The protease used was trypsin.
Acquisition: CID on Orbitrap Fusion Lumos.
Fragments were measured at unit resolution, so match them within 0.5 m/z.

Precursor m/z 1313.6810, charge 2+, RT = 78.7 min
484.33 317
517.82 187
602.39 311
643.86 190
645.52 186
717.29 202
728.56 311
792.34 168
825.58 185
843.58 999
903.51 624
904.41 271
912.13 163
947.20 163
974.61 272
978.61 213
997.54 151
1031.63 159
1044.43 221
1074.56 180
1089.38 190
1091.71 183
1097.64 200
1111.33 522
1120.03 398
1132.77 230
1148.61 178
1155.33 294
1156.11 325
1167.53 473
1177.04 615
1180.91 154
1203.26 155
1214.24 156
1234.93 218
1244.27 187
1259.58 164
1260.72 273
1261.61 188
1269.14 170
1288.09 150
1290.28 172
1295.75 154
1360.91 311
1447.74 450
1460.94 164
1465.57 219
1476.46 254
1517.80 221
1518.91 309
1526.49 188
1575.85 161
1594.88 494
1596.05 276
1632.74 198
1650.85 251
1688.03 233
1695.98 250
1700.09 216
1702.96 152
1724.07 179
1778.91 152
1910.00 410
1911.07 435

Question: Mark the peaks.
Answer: b8 = 843.58; b21++ = 1177.04; b14 = 1594.88; b13 = 1447.74; b17 13C = 1911.07; b17 = 1910.00; b20++ = 1120.03; b5 = 484.33; b7 = 728.56; b15 = 1695.98; b11 = 1132.77; y7 = 717.29; b8-H2O = 825.58; b10 = 1031.63; b16-H2O = 1778.91

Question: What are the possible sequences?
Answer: IKGGKPFDTSTEWFTTLLSEIGQA (high, 99%)

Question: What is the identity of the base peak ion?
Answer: At m/z 843.58 the ion is b8, which denotes the first 8 residues (IKGGKPFD), charge 1+.

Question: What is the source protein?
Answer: Pyrophosphate--fructose 6-phosphate 1-phosphotransferase (pfp, U1FG64), residues 377 to 400.

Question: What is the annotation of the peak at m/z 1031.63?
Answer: The peak at m/z 1031.63 belongs to b10, i.e. the first 10 residues (IKGGKPFDTS), charge 1+.